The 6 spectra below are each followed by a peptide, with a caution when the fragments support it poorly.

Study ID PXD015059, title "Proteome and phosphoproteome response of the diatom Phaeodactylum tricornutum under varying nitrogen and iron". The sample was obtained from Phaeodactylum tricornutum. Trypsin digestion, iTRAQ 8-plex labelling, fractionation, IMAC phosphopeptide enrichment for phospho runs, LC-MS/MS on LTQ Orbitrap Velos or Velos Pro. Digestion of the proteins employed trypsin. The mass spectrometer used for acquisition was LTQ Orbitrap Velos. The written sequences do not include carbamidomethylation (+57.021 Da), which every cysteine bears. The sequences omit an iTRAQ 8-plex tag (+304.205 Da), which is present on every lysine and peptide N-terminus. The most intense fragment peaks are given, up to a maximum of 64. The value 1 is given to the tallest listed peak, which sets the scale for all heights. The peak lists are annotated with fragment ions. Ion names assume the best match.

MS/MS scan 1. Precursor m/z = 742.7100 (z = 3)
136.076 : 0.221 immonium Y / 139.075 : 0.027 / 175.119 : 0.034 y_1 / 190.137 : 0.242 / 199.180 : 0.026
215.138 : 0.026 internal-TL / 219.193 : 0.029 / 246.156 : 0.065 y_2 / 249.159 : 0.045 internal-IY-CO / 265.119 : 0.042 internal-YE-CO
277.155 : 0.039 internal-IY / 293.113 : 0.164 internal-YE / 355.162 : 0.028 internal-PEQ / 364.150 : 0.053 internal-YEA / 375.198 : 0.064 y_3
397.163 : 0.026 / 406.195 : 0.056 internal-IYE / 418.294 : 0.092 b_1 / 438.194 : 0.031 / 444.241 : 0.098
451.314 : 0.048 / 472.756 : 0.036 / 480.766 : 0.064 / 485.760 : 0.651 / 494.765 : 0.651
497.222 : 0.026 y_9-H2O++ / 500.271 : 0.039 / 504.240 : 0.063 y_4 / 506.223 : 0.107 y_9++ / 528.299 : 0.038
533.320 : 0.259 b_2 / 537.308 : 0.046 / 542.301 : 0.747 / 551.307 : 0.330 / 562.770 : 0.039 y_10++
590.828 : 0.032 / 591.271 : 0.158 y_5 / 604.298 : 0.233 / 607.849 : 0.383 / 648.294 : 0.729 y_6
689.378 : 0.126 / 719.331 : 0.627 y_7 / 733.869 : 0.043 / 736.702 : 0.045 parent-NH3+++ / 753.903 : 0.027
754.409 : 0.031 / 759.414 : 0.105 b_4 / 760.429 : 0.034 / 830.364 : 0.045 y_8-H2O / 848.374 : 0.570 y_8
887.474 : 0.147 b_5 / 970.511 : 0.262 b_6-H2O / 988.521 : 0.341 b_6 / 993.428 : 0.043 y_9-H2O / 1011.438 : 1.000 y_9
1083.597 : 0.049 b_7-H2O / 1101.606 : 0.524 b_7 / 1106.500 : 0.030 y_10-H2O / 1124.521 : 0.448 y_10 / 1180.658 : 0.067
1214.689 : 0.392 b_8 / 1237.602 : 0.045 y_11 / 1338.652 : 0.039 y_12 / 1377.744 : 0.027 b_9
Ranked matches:
#1 LDPEQTLIYEAGSEEAR via the M+1 peak [secure]
Cleavages seen: 15 of 16
Protein match: valine--tRNA ligase (PHATRDRAFT_21513, B7G3Y1)
Protein's organism: Phaeodactylum tricornutum

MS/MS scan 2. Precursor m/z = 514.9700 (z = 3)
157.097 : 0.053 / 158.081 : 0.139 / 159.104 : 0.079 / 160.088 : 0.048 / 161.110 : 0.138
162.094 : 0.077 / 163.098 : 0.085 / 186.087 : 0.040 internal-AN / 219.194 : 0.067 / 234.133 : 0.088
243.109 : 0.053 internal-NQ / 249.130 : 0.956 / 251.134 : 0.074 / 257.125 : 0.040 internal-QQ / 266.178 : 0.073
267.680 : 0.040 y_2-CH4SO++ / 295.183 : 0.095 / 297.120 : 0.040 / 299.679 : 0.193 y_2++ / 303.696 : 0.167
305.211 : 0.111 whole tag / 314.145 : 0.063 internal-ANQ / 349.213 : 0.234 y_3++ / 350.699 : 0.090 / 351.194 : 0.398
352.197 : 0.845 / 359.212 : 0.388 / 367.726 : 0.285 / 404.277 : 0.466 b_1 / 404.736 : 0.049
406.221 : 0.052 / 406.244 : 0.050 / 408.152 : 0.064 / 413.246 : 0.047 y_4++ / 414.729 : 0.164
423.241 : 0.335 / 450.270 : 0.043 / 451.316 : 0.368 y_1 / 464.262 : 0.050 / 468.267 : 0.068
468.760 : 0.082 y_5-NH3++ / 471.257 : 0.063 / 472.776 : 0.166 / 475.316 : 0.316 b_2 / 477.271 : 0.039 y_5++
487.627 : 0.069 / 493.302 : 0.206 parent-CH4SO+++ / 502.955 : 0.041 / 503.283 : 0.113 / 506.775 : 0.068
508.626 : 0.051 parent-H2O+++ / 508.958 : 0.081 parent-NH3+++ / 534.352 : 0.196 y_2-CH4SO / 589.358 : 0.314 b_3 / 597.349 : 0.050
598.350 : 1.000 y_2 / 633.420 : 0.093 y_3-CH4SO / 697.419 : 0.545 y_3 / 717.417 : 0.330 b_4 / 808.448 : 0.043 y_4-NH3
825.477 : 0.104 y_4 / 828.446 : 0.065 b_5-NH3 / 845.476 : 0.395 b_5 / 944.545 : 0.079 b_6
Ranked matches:
#1 VANQQVM[Oxidation]K via the M+1 peak [secure]
Cleavages seen: 7 of 7
Protein match: Large ribosomal subunit protein bL20c (rpl20, A0T0F6)
Protein's organism: Phaeodactylum tricornutum

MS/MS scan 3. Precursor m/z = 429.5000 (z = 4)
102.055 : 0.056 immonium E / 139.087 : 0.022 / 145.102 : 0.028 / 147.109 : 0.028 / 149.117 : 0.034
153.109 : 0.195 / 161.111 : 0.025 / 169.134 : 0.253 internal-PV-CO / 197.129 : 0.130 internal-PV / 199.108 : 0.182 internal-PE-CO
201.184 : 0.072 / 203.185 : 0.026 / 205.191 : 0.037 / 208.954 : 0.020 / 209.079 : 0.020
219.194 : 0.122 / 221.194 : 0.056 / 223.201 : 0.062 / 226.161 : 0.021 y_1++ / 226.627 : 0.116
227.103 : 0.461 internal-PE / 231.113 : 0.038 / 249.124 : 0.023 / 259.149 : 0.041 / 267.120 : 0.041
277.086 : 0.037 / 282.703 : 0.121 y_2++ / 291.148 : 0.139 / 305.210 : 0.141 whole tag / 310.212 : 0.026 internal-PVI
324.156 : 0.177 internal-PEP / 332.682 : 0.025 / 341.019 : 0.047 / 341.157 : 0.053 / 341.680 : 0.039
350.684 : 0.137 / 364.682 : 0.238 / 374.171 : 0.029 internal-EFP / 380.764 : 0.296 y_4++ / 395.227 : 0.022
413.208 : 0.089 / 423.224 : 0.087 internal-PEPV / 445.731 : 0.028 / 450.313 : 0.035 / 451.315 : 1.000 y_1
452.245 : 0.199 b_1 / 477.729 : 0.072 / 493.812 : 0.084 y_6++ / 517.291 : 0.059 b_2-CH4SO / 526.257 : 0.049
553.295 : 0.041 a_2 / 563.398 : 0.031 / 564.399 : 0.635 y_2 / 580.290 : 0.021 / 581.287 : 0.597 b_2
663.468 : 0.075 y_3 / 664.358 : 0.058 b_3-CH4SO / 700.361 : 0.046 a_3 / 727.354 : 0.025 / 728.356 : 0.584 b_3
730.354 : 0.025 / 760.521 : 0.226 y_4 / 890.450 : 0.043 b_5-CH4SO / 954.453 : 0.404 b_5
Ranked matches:
#1 M[Oxidation]EFPEPVIK via the M+1 peak [secure]
Cleavages seen: 7 of 8
Protein match: Elongation factor G, mitochondrial (PHATRDRAFT_11189, B7FVU7)
Protein's organism: Phaeodactylum tricornutum

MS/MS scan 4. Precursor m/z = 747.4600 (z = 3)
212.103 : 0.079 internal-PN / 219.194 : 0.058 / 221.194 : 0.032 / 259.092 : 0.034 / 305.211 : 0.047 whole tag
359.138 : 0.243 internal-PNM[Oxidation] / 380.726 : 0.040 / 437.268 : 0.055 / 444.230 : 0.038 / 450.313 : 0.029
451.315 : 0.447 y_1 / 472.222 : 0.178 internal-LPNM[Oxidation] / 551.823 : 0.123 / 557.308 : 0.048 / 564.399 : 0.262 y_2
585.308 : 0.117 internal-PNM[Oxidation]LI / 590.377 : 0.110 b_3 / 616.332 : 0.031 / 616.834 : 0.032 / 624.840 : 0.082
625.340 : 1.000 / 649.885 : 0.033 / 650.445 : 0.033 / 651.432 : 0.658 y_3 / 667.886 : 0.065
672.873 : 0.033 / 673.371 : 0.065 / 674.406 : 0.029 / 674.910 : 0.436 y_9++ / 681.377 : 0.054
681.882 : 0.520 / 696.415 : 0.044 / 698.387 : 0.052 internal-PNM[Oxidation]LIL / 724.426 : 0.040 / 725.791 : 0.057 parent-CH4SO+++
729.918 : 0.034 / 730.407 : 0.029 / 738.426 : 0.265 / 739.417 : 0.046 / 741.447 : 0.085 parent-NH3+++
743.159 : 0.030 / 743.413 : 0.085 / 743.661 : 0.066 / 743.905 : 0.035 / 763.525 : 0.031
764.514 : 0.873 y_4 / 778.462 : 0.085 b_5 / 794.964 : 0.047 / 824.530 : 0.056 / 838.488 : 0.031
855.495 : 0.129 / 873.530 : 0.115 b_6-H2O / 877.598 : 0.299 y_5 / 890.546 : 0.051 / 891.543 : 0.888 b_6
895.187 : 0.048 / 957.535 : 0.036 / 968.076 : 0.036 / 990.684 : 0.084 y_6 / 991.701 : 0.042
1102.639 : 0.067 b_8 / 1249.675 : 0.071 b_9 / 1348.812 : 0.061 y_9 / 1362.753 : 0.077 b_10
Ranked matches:
#1 TAISTLPNM[Oxidation]LILSLK via the M+1 peak [secure]
Cleavages seen: 10 of 14
Protein match: USP domain-containing protein (PTTT1_LOCUS12765, A0A8J9T909)
Protein's organism: Phaeodactylum tricornutum

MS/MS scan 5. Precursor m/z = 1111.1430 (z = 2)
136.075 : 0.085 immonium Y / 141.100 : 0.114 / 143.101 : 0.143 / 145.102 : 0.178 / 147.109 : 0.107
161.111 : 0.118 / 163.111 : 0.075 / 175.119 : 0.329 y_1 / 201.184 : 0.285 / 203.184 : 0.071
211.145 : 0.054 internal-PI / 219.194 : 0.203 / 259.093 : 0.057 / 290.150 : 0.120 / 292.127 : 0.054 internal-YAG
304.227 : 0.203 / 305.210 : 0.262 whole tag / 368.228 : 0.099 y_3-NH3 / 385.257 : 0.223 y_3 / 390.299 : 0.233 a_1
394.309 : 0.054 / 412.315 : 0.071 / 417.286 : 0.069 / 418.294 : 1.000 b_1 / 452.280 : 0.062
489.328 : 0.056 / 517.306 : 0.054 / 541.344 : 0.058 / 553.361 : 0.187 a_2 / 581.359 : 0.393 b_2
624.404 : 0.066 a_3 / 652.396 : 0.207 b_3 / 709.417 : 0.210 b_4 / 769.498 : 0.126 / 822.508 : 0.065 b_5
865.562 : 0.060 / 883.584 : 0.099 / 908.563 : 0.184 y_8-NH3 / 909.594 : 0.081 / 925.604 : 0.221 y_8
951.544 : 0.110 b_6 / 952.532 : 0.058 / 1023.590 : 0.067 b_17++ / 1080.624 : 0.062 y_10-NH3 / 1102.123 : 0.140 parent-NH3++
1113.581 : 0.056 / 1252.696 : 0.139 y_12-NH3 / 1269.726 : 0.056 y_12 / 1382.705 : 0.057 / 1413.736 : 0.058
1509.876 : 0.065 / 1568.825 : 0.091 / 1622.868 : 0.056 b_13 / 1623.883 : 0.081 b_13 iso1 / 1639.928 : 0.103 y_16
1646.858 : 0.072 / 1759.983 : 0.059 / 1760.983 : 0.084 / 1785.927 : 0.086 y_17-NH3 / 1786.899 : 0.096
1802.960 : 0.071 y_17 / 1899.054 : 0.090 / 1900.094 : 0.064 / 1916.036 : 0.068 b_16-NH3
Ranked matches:
#1 LYAGIEATGDLITGRPIR via the M+1 peak [secure]
Cleavages seen: 10 of 17
Protein match: Tyrosinase copper-binding domain-containing protein (PTTT1_LOCUS30588, A0A8J9S7Y1)
Protein's organism: Phaeodactylum tricornutum

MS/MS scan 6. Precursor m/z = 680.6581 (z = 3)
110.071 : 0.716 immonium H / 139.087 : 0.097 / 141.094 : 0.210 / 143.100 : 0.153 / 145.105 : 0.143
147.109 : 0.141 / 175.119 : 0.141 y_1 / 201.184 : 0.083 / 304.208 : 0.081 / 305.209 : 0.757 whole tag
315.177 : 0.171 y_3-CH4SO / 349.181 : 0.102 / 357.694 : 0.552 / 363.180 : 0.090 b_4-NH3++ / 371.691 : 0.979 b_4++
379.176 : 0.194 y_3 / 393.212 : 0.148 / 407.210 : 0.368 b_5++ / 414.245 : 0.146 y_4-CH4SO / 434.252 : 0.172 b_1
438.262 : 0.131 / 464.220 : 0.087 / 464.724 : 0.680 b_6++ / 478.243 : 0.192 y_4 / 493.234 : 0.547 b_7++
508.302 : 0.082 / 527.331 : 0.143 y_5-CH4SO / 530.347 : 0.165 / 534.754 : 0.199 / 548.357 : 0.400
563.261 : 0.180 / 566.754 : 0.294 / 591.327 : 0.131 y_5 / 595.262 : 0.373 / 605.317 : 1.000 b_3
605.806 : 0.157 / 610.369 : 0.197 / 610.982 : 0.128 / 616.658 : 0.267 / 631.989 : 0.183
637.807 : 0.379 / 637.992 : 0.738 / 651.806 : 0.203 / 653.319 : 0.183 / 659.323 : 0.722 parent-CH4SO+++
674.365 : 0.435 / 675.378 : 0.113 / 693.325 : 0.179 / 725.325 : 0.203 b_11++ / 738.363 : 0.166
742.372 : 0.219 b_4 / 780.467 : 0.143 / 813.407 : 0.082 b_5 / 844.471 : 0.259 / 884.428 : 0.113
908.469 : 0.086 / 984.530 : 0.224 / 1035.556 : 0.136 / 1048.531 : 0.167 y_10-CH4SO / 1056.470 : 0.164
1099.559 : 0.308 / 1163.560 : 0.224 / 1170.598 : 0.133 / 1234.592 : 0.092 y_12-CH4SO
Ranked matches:
#1 EGNHADGM[Dioxidation]GIMIVGM[Oxidation]R [uncertain]
#2 EGNHADGMGIM[Dioxidation]IVGM[Oxidation]R [uncertain]
Protein match: TPR-like protein (PTTT1_LOCUS27119, A0A8J9SXT9)
Protein's organism: Phaeodactylum tricornutum